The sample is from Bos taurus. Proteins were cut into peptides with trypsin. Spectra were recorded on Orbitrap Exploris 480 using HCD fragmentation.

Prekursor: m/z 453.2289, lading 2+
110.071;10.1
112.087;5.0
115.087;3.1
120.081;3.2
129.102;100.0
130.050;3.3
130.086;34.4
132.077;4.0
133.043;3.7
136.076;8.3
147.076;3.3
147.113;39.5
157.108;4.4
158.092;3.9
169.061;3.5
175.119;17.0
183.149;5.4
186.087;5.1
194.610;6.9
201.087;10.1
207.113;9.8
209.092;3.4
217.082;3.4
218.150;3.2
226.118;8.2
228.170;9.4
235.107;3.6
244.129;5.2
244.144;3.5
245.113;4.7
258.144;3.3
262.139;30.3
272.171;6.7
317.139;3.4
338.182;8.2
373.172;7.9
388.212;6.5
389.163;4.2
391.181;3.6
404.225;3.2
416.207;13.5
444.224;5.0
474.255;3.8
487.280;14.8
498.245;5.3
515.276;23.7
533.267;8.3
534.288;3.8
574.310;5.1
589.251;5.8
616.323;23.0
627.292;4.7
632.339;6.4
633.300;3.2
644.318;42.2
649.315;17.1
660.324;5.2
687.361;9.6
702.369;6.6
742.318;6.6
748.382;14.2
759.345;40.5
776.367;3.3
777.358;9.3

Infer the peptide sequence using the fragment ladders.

At charge 2+, a precursor m/z of 453.2289 gives a neutral mass of 904.443 Da.

y ions in order from the C-terminus, measured from water plus a proton (19.018):
y1 147.113: +128.095 = K
y2 262.139: +115.026 = D
y3 391.181: +129.042 = E
From the last y ion up to MH+: 514.27 = an unread stretch

b ladder, starting at 1.007 for a proton, read from the N-terminus:
b2 317.139: +316.132 = perhaps C(+57.02) + R (order unknown)
b3 416.207: +99.068 = V
b4 515.276: +99.069 = V
b5 644.318: +129.042 = E
b6 759.345: +115.027 = D
Gap between the last b ion and the whole peptide (MH+, less water): 128.09 = K

Putting the steps together: <gap 316.132>VVEDK. This is not a full sequence.

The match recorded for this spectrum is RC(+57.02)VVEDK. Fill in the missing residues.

The gap of 316.132 is RC(+57.02), calculated 316.132.
The peptide's calculated mass is 904.444 Da.

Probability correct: 98%
Assigned peaks: immonium R-NH3 (112.087), y1-H2O (129.102), y1-NH3 (130.086), immonium C(cam) (133.043), y1 (147.113), y2-H2O (244.129), y2-NH3 (245.113), b4++ (258.144), y2 (262.139), b2 (317.139), y3-H2O (373.172), a3 (388.212), y3 (391.181), b3 (416.207), precursor-H2O++ (444.224), a4 (487.280), b4-NH3 (498.245), b4 (515.276), a5 (616.323), b5-NH3 (627.292), b5 (644.318), b6-NH3 (742.318), b6 (759.345)